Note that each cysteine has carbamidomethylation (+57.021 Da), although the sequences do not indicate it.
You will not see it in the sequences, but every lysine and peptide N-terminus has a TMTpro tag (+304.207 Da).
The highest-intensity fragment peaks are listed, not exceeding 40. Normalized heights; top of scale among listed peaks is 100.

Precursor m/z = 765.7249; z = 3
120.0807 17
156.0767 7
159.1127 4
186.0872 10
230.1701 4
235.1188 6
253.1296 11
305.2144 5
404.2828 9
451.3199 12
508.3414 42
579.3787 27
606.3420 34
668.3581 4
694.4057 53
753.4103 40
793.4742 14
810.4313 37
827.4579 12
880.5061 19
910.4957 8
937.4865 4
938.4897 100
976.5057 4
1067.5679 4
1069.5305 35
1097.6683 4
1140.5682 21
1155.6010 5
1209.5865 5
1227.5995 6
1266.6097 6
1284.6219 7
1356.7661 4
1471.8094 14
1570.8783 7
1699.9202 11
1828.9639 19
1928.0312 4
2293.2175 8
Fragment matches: [(451.3199, "y1"), (508.3414, "y2"), (579.3787, "y3"), (694.4057, "y4"), (793.4742, "y5"), (880.5061, "y6"), (1155.6010, "y9"), (404.2828, "b1"), (606.3420, "b3"), (753.4103, "b4"), (810.4313, "b5"), (938.4897, "b6"), (1069.5305, "b7"), (1140.5682, "b8"), (1227.5995, "b9"), (1284.6219, "b10"), (1209.5865, "b9-H2O"), (1266.6097, "b10-H2O"), (910.4957, "a6"), (186.0872, "internal GQ"), (120.0807, "imm(F)"), (305.2144, "intact tag")]
Match: VSDFGQMASGMSVDAGK
Confidence in the match: very high, 99%
Mods: only the fixed ones | Elemental formula: C85[13C]14H161N21[15N]4O32S2 | Calculated mass: 2294.1532 Da | Explained intensity: 80% | Bonds covered: 15 of 16 | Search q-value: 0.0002 | Protein match: Microtubule-associated protein 2 (Map2, P15146) | Residues: 1057-1073 | Organism: Rattus norvegicus | Measured neutral mass: 2294.153 Da | Residues whose order the peaks leave open: S2-D3

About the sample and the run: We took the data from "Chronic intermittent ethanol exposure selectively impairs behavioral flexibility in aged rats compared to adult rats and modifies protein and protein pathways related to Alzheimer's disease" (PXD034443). The sample derives from Rattus norvegicus. Sample details: material: hippocampus; time: aged (70 weeks old at start); tmt mix: ethanol gavage and water gavage rats; fraction: 4. Proteolysis was carried out with trypsin. Run on Q Exactive HF.